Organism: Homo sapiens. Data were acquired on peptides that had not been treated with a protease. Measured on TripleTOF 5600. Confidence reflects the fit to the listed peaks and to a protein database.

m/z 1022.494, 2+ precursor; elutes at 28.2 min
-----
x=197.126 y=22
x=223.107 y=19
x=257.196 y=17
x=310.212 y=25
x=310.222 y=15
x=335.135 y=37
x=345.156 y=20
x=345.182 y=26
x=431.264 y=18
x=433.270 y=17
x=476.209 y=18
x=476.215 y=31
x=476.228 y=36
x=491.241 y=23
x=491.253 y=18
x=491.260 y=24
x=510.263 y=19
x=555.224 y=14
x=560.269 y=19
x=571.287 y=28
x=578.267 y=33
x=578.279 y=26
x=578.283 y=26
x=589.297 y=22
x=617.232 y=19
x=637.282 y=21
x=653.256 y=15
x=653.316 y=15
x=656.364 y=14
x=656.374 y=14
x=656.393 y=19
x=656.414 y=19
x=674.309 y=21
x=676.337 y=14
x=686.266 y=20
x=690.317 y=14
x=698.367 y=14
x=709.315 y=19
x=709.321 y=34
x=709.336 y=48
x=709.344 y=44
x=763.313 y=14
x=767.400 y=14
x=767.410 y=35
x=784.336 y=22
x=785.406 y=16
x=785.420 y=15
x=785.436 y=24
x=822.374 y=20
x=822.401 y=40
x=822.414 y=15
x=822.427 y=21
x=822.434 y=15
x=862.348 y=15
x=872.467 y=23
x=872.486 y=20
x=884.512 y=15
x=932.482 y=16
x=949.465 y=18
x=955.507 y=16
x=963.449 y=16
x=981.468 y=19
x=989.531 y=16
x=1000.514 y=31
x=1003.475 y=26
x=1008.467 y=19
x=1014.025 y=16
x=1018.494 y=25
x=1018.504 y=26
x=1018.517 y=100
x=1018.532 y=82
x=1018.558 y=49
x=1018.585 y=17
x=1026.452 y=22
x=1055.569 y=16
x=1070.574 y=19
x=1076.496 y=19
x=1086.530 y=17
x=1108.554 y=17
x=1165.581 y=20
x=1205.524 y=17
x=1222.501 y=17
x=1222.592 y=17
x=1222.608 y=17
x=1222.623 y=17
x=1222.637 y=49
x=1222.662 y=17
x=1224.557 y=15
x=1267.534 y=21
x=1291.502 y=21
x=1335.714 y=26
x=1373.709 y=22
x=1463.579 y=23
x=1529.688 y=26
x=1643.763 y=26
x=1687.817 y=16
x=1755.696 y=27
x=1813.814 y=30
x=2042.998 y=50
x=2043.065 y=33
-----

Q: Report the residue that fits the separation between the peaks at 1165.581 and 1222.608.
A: Gap of 57.027 observed, consistent with residue mass 57.021 for glycine (G).

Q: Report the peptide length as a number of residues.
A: Peptide length = 18 residues.

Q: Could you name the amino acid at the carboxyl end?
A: Q, glutamine.

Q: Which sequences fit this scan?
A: INETSYNGFPVIMSKESQ (99%)

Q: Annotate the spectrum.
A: 1018.517 -> y9, 822.401 -> y7, 709.321 -> y6, 1000.514 -> y9-H2O, 578.279 -> y5, 491.241 -> y4, 1026.452 -> b9, 822.374 -> b7, 1165.581 -> y10, 1008.467 -> b9-H2O, 560.269 -> y5-H2O, 949.465 -> b17²⁺, 1222.592 -> b11, 1222.608 -> y11, 1205.524 -> b11-NH3, 1687.817 -> y15, 862.348 -> b8-NH3, 690.317 -> b6-H2O